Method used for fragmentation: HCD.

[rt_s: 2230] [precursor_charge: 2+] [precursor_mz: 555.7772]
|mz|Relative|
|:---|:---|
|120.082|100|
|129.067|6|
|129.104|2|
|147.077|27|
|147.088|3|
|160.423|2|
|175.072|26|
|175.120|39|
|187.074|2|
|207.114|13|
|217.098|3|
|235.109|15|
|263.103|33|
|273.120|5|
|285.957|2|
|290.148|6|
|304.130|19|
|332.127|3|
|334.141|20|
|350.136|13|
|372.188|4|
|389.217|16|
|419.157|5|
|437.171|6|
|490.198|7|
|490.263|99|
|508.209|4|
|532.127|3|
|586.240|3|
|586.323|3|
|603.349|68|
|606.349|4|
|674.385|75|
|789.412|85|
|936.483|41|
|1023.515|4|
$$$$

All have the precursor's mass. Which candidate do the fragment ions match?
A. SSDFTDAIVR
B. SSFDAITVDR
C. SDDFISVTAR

Option: B; peptide: SSFDAITVDR. Matched ions (b and y): 6 for A, 12 for B and 2 for C.

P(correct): 99%
Fragment ions:
120.082 → immonium F
147.077 → a2
175.072 → b2
175.120 → y1
187.074 → DA internal
207.114 → SF-CO internal
217.098 → SF-H2O internal
235.109 → SF internal
263.103 → FD internal
273.120 → y2-NH3
290.148 → y2
304.130 → b3-H2O
332.127 → SFD-H2O internal
334.141 → FDA internal
350.136 → SFD internal
372.188 → y3-NH3
389.217 → y3
419.157 → b4-H2O
437.171 → b4
490.198 → b5-H2O
490.263 → y4
508.209 → b5
586.323 → y5-NH3
603.349 → y5
674.385 → y6
789.412 → y7
936.483 → y8
1023.515 → y9